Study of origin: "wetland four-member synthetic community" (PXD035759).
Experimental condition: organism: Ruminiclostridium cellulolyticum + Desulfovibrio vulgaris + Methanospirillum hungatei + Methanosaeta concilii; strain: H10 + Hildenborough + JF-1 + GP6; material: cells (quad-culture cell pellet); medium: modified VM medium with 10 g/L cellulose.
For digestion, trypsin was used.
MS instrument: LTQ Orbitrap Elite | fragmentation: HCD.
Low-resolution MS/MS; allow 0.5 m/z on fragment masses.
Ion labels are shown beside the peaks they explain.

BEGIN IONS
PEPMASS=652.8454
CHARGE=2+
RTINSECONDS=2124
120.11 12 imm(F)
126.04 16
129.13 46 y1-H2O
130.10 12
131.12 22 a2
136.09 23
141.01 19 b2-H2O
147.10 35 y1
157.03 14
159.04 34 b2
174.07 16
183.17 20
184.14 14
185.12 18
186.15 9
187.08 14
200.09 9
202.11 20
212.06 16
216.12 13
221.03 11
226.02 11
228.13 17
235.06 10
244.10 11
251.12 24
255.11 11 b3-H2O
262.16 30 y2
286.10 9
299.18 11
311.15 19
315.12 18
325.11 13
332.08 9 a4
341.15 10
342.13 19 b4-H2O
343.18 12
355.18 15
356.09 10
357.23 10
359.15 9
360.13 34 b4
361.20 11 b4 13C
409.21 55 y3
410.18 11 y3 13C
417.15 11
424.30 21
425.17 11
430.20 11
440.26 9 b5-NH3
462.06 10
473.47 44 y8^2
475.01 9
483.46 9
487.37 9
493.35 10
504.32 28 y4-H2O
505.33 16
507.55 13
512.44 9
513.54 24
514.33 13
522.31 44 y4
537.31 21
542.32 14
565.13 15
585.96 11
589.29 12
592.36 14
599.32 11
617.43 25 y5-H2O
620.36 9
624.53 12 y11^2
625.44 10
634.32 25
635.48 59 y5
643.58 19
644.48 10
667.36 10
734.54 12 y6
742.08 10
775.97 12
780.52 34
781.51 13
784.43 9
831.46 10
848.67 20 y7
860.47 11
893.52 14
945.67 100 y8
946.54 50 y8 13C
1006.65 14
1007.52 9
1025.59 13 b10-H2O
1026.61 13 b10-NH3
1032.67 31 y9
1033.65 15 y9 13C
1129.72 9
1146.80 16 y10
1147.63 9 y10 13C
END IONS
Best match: GTNSPNVLLFDK, probability 99%
Elemental formula: C58H93N15O19
Intensity explained: 48%
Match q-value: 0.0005
Precursor neutral mass: 1303.676 Da
Termini: one end was not made by the enzyme
Residues the ladder does not order: none